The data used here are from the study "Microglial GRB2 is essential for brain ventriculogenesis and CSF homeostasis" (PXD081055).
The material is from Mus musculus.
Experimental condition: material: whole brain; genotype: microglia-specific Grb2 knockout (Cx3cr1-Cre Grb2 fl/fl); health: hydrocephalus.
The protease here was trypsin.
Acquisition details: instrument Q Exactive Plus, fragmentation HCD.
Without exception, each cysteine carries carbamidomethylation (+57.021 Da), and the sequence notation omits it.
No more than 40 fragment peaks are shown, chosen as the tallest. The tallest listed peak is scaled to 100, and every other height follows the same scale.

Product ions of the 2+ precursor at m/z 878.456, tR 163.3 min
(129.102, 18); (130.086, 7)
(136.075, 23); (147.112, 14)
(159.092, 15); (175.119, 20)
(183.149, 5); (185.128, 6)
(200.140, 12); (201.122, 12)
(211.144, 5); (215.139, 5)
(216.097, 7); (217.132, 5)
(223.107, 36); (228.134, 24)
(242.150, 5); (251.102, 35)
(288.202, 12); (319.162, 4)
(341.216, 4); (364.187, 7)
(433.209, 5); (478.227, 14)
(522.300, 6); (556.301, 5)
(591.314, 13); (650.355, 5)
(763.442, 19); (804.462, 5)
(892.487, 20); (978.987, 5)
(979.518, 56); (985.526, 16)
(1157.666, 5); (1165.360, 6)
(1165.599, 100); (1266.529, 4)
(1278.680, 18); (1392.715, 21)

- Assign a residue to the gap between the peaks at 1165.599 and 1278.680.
  Taking the difference yields 113.081, in agreement with leucine or isoleucine (L/I), residue mass 113.084.

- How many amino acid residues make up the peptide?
  Number of residues: 14.

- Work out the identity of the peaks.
  175.12 = y1 +R, 288.20 = y2 +I, 522.30 = y4 +AY, 650.36 = y5 +Q, 763.44 = y6 +L, 892.49 = y7 +E, 979.52 = y8 +S, 1165.60 = y9 +W, 1278.68 = y10 +I, 1392.72 = y11 +N, 251.10 = b2 +SY, 364.19 = b3 +L, 478.23 = b4 +N, 591.31 = b5 +I, 223.11 = a2, 200.14 = int. LN-CO, 228.13 = int. LN, 242.15 = int. LQ, 341.22 = int. LNI, 136.08 = imm. Y, 159.09 = imm. W

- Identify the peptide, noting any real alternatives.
  SYLNIWSELQAYIR (prob. 0.99)

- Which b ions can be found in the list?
  b2, b3, b4 and b5.

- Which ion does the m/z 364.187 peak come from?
  The peak at m/z 364.187 is the ion b3, which here means the first 3 residues (SYL), charge 1+.

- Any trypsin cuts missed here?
  No missed sites.